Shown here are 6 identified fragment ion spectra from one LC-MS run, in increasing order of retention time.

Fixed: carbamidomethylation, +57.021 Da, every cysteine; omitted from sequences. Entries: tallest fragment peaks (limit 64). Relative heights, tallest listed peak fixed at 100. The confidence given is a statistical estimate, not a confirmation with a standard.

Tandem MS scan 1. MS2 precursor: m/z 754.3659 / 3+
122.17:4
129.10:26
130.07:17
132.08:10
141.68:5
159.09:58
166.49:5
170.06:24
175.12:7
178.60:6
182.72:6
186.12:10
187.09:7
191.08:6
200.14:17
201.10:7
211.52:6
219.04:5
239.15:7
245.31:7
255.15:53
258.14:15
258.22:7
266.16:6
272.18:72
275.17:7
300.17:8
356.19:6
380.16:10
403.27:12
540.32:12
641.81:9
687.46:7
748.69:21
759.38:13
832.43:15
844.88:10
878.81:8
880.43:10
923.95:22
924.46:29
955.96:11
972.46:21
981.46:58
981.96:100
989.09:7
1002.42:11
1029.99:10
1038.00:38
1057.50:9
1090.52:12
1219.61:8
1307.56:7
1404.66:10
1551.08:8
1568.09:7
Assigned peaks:
y2 +QK	275.17
y3 +K	403.27
y4 +H	540.32
y6 +YE	832.43
y8 +EE	1090.52
y11 +ADK	1404.66
y12++ +L	759.38
y14++ +NQ	880.43
y15++ +S	923.95
y16++ +D	981.46
y17++ +L	1038.00
b2 +WL	300.17
y1-H2O	129.10
y2-NH3	258.14
y16-H2O++	972.46
b11-H2O++	641.81
a2	272.18
precursor-NH3+++	748.69
internal HK	266.16
internal NQL	356.19
W immonium	159.09
y16++ isotope	981.96
Candidate peptides:
#1 WLDSNQLADKEEYEHKQK (almost certain)

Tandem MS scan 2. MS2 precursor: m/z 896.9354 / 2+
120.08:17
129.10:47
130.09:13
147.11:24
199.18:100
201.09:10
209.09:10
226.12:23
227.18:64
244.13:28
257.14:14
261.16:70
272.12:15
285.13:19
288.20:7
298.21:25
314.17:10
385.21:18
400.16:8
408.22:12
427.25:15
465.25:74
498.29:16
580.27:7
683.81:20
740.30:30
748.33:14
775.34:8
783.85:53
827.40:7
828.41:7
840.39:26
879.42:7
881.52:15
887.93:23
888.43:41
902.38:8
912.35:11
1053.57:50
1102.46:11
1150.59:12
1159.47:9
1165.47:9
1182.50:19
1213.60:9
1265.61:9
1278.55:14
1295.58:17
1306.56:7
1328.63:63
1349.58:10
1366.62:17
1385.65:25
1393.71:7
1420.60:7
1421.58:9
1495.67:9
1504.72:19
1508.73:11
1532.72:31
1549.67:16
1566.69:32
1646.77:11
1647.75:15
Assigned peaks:
y2 +LR	288.20
y11	1150.59
y12 +D	1265.61
y13 +K	1393.71
y14 +D	1508.73
y15++ +F	828.41
b2 +HF	285.13
b3 +D	400.16
a2	257.14
precursor-H2O++	887.93
precursor-NH3++	888.43
F immonium	120.08
Candidate peptides:
#1 HFDKDGNGFISSAELR (highly likely)

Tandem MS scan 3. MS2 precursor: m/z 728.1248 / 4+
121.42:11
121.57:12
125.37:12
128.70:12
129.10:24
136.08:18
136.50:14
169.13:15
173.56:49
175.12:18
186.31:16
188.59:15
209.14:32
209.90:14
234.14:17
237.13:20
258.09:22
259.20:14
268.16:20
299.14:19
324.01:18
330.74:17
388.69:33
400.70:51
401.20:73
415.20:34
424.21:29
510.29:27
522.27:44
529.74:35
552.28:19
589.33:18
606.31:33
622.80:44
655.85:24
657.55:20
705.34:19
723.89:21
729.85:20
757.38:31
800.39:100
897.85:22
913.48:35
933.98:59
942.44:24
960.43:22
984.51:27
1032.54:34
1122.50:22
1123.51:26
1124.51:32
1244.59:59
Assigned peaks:
y2 +SK	234.14
y11	1244.59
y11++	622.80
y17++	933.98
b2 +HV	237.13
b5 +IDS	552.28
b7++ +HS	388.69
b8++ +A	424.21
b10++ +PV	522.27
b12++ +PA	606.31
b13++ +V	655.85
y1-H2O	129.10
b8-H2O++	415.20
a2	209.14
internal APV	268.16
internal PAVLE	510.29
Y immonium	136.08
Candidate peptides:
#1 HVIDSHSAPVPAVLEIPSKDHPYDASK (highly likely)

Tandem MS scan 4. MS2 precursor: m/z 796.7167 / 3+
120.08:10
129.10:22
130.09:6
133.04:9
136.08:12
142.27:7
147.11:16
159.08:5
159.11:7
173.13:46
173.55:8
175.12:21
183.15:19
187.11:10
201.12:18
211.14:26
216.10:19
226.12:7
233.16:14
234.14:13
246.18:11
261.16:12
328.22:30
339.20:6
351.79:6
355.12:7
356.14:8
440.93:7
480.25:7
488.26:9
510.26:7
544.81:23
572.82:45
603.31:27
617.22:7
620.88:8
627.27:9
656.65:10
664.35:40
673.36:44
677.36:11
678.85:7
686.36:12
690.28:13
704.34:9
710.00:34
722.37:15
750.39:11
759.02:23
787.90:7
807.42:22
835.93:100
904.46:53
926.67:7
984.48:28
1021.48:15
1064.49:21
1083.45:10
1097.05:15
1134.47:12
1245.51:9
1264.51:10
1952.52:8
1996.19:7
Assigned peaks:
y1 +R	175.12
y9++	572.82
y11++ +PD	678.85
y12++ +S	722.37
y14++ +GL	807.42
y15++ +G	835.93
y16++ +H	904.46
y17++ +C	984.48
y17+++	656.65
y18++ +C	1064.49
y18+++	710.00
y19+++ +F	759.02
b2 +IF	261.16
a2	233.16
F immonium	120.08
C(cam) immonium	133.04
Candidate peptides:
#1 IFCCHGGLSPDLQAMEQIRR (highly likely)

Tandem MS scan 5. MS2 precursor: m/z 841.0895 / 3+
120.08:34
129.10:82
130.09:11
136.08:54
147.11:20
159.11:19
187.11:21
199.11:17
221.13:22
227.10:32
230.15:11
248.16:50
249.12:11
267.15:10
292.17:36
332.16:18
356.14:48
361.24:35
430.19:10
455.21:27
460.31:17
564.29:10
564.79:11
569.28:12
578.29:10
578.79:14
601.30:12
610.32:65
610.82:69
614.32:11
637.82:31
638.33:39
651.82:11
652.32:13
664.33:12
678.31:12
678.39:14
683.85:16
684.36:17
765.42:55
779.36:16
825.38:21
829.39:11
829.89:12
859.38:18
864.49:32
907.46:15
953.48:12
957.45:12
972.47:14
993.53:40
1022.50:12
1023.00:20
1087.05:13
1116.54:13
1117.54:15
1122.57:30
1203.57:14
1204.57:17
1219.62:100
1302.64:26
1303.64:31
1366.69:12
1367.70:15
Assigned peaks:
y1 +K	147.11
y2 +T	248.16
y3 +L	361.24
y4 +V	460.31
y6 +SM	678.39
y7 +S	765.42
y8 +V	864.49
y9 +E	993.53
y10 +E	1122.57
y11 +P	1219.62
y11++	610.32
y12 +F	1366.69
y12++	683.85
y18++	1022.50
b2 +VS	187.11
b6	664.33
b7 +D	779.36
b8 +K	907.46
b10++ +TF	578.29
b11 +F	1302.64
b11++	651.82
b14++ +PEE	829.39
y1-H2O	129.10
y1-NH3	130.09
y2-H2O	230.15
y11-H2O++	601.30
b3-H2O	332.16
b10-H2O++	569.28
b17-NH3++	957.45
a2	159.11
internal PE-CO	199.11
internal TF-CO	221.13
internal PE	227.10
internal TF	249.12
internal YK	292.17
internal PEE	356.14
internal KGED	430.19
internal PEEV	455.21
F immonium	120.08
Y immonium	136.08
b10++ isotope	578.79
y11++ isotope	610.82
b11++ isotope	652.32
y12++ isotope	684.36
b14++ isotope	829.89
y18++ isotope	1023.00
b11 isotope	1303.64
y12 isotope	1367.70
Candidate peptides:
#1 VSYKGEDKTFFPEEVSSMVLTK (almost certain)

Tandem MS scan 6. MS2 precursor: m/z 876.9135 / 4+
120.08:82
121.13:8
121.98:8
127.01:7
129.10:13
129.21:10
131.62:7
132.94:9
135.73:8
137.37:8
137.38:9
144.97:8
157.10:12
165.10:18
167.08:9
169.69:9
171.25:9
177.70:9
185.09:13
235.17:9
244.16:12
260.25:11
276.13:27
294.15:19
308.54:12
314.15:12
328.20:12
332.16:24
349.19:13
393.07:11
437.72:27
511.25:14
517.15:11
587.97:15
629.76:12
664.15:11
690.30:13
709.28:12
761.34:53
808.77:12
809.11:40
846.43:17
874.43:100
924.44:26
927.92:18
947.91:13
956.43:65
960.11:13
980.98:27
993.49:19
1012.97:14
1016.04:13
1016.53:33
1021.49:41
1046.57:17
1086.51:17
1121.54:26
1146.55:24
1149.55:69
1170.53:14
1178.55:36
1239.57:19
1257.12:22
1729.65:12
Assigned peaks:
y2 +M[Oxidation]K	294.15
y10	1239.57
y16++	927.92
y17++ +G	956.43
y18++ +L	1012.97
y19++ +F	1086.51
y21++ +PS	1178.55
b5	690.30
b6 +A	761.34
b7 +L	874.43
b7++	437.72
b8 +F	1021.49
b8++	511.25
b9 +Q	1149.55
y1-H2O	129.10
y17-CH4SO++	924.44
y17-NH3++	947.91
y18-CH4SO++	980.98
y21-CH4SO++	1146.55
a7	846.43
a8	993.49
internal PS-CO	157.10
internal PS-H2O	167.08
internal PS	185.09
internal FQ	276.13
internal PSF-H2O	314.15
internal PSF	332.16
F immonium	120.08
Candidate peptides:
#1 FRCPEALFQPSFLGMEANGIHETTYNSIM[Oxidation]K (highly likely)

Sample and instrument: The enzyme used for digestion was trypsin. Mass spectrometer: Orbitrap Fusion.